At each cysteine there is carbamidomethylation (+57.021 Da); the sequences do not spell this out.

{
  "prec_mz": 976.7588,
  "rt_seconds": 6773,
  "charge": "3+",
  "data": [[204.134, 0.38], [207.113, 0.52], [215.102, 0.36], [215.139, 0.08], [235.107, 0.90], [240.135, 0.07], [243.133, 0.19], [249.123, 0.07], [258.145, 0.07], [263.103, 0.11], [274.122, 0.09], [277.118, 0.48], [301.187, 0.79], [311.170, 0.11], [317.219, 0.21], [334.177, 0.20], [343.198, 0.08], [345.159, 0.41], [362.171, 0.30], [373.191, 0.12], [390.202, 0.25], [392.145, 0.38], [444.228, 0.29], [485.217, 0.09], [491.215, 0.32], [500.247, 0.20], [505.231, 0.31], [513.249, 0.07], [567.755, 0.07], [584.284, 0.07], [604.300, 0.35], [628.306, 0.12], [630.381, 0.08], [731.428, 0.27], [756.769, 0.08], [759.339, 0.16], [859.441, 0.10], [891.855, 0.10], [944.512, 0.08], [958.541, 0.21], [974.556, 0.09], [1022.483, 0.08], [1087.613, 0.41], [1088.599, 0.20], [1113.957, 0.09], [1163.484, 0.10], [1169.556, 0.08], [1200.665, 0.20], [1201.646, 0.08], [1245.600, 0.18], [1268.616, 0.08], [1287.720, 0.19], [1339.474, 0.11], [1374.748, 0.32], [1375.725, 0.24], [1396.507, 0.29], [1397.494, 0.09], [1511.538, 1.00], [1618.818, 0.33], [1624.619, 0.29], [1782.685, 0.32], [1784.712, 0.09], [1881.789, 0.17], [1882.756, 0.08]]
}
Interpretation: VDFELVCLAVSAIN(+0.98)GCEMCMQSHEK (prob. 0.95)
Mods: deamidation on N14
Elemental formula: C121H194N32O42S5
Calculated monoisotopic mass: 2927.2632 Da
Error: -2.9 ppm
Backbone bonds with an ion: 14 of 24
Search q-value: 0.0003
From protein: Alkyl hydroperoxide reductase AhpD (ahpD, Q1DC08)
Protein's organism: Myxococcus xanthus
Residues the ladder does not order: V1-D2, V6-A9, S11-A12, C16-C19, H23-K25
Explained peaks: 207.113 -> y3++; 500.247 -> y4+; 628.306 -> y5+; 759.339 -> y6+; 1339.474 -> y10+; 1396.507 -> y11+; 1511.538 -> y12+; 1624.619 -> y13+; 1782.685 -> y15+; 891.855 -> y15++; 1881.789 -> y16+; 215.102 -> b2+; 362.171 -> b3+; 491.215 -> b4+; 604.300 -> b5+; 258.145 -> y2-H2O+; 334.177 -> a3+; 345.159 -> int(CLA); 373.191 -> int(LVC); 390.202 -> int(FEL); 392.145 -> int(DFE); 444.228 -> int(VCLA); 505.231 -> int(DFEL)

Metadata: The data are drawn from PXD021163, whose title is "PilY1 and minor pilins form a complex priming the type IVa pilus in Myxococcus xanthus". Sample: Myxococcus xanthus DK 1622. The sample: strain: DK1622 derivative. Cleavage enzyme: trypsin. Tandem mass spectra were obtained on Q Exactive.